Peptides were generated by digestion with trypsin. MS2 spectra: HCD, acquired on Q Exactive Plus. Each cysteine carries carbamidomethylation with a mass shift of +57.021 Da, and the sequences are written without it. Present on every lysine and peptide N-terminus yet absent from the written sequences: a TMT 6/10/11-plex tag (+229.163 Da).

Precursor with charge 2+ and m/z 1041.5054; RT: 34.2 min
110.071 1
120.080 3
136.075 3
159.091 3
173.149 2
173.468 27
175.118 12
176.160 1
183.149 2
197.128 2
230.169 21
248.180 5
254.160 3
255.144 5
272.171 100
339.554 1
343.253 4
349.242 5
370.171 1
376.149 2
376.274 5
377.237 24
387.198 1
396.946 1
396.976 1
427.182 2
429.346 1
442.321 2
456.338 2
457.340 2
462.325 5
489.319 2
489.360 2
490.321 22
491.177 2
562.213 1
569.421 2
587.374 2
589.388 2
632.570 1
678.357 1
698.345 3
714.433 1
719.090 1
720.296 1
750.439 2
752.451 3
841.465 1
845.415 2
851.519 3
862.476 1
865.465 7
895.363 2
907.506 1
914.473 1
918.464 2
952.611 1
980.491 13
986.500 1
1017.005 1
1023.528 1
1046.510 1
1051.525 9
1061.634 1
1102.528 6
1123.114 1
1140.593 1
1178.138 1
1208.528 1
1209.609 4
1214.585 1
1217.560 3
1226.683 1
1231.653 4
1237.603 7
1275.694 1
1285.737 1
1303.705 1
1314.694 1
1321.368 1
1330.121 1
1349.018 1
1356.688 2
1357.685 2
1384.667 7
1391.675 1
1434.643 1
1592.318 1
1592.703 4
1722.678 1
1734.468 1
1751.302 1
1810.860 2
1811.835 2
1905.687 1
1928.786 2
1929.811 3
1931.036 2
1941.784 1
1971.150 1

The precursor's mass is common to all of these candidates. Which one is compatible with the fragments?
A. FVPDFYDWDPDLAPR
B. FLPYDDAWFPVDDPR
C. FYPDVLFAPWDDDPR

Choose B, FLPYDDAWFPVDDPR. How many b and y ions match? 4 for A, 18 for B and 5 for C.

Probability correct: 99%
Matched peaks:
mz,ion
120.080,imm. F
136.075,imm. Y
159.091,imm. W
175.118,y1
197.128,internal PV
230.169,intact tag
254.160,y2-H2O
255.144,y2-NH3
272.171,y2
349.242,a1
370.171,y3-NH3
376.149,internal PYD
377.237,b1
387.198,y3
427.182,internal PVDD
462.325,a2
490.321,b2
491.177,internal PYDD
562.213,internal PYDDA
587.374,b3
698.345,y6
750.439,b4
845.415,y7
865.465,b5
980.491,b6
1023.528,a7
1051.525,b7
1102.528,y9
1209.609,a8
1217.560,y10
1237.603,b8
1356.688,a9
1357.685,a9 M+1
1384.667,b9
1592.703,y13
1810.860,b13